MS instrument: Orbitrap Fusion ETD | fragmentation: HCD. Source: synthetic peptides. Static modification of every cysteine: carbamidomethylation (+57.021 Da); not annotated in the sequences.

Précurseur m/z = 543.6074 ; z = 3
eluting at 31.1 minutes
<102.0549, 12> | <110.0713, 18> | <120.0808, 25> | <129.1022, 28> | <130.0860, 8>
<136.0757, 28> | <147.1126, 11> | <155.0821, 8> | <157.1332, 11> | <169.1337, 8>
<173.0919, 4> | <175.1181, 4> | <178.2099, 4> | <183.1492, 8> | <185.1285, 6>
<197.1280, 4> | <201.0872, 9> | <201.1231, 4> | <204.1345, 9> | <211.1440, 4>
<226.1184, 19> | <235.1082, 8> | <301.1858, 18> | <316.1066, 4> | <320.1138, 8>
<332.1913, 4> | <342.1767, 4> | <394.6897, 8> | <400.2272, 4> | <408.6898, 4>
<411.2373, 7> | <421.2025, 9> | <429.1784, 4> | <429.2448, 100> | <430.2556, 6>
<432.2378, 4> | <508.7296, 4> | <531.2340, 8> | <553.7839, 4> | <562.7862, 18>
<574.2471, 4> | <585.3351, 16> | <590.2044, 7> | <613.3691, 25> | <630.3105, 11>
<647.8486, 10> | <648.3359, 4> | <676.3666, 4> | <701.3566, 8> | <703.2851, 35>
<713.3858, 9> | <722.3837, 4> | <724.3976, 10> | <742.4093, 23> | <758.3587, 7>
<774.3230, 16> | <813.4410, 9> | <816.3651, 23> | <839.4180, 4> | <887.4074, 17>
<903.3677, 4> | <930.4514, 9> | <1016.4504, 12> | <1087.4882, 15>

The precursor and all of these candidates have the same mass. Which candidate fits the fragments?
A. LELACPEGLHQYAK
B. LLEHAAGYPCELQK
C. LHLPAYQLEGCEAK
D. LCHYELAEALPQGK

It's D: LCHYELAEALPQGK. The matched b and y ions number 2 for A, 2 for B, 2 for C and 16 for D.

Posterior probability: 0.99
Marked peaks: y4 (429.24), b5 (703.29), immonium Y (136.08), y1-18 (129.10), y6 (613.37), b6 (816.37), y7 (742.41), int(PQ) (226.12), immonium H (110.07), b7 (887.41), b9 (1087.49), b8 (1016.45), immonium E (102.05), y1 (147.11), int(LA-28) (157.13), y7-18 (724.40), int(AE) (201.09), y2 (204.13), y8 (813.44), y1-17 (130.09), int(LP-28) (183.15), int(CHYE) (590.20), y4-18 (411.24), y13(2+) (758.36), int(LA) (185.13), y4 isotope (430.26), int(LP) (211.14), b4 (574.25), b8(2+) (508.73), b6(2+) (408.69), int(AE-28) (173.09), y3 (332.19)